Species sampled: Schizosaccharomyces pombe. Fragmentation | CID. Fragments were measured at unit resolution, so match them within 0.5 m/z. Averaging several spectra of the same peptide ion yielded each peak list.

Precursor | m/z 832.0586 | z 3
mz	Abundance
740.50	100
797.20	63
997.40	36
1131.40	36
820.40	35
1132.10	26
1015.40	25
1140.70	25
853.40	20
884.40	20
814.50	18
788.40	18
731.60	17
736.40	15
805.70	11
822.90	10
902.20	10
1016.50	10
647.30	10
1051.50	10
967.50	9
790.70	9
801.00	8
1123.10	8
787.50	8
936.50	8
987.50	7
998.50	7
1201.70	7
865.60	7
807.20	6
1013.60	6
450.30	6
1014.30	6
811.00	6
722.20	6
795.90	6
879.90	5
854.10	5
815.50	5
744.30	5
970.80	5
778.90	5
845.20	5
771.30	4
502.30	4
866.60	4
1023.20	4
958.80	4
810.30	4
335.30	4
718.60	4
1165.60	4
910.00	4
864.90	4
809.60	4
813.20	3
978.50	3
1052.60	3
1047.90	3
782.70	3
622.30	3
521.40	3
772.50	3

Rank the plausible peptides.
TISC[Carbamidomethyl]VDLLIGENQDAENTADTSK 99%

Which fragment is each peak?
* 335.30 = y3
* 450.30 = y4
* 521.40 = y5
* 622.30 = y6
* 647.30 = y12²⁺
* 736.40 = y7
* 740.50 = y14²⁺
* 797.20 = y15²⁺
* 853.40 = y16²⁺
* 879.90 = b16²⁺
* 884.40 = b8-H2O
* 902.20 = b8
* 910.00 = y17²⁺
* 936.50 = y9
* 967.50 = y18²⁺
* 997.40 = b9-H2O
* 998.50 = b9-H2O M+1
* 1015.40 = b9
* 1016.50 = b9 M+1
* 1051.50 = y10
* 1052.60 = y10 M+1
* 1131.40 = b21²⁺
* 1140.70 = y21²⁺
* 1201.70 = b11

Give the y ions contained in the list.
y3, y4, y5, y6, y7, y9, y10, y12, y14, y15, y16, y17, y18 and y21.

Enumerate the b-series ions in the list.
b8, b9, b11, b16 and b21.